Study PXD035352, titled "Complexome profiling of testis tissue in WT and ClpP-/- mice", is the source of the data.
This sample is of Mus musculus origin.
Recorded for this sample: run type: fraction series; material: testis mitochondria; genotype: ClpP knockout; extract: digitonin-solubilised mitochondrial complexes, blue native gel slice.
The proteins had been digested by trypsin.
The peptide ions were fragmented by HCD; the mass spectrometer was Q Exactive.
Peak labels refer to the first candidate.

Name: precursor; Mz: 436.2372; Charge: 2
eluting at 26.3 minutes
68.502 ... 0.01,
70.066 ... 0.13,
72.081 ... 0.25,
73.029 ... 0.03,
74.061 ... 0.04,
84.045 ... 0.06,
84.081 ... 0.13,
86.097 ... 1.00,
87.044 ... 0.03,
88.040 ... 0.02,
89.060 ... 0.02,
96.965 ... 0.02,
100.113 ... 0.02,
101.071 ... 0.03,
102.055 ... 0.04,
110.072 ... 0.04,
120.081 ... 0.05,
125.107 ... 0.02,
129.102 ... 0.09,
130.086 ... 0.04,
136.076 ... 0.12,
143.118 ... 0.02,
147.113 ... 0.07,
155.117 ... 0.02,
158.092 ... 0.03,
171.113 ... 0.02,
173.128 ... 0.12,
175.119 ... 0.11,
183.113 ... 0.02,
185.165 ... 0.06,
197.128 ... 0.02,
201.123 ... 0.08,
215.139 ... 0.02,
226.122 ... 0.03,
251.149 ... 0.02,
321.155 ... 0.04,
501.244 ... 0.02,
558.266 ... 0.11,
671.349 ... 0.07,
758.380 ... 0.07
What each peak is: y1 +R (175.12), y3 +YY (501.24), y4 +G (558.27), y5 +L (671.35), y6 +S (758.38), b2 +LS (201.12), y1-NH3 (158.09), y2-NH3 (321.16), b2-H2O (183.11), a2 (173.13), internal LG-CO (143.12), internal LG (171.11), immonium L/I (86.10), immonium Y (136.08)
Best hit: LSLGYYR
Confidence in the match: 0.99
Also possible: none found
Modified residues: none
Chemical formula: C41H62N10O11
Precursor mass error: -0.1 ppm
Bonds covered: 5 of 6
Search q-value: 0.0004
Protein: Solute carrier family 25, member 53 (Slc25a53, A2AF28)
Location: 210-216
Organism: Mus musculus
Neutral mass: 870.460 Da
Order taken from the database: none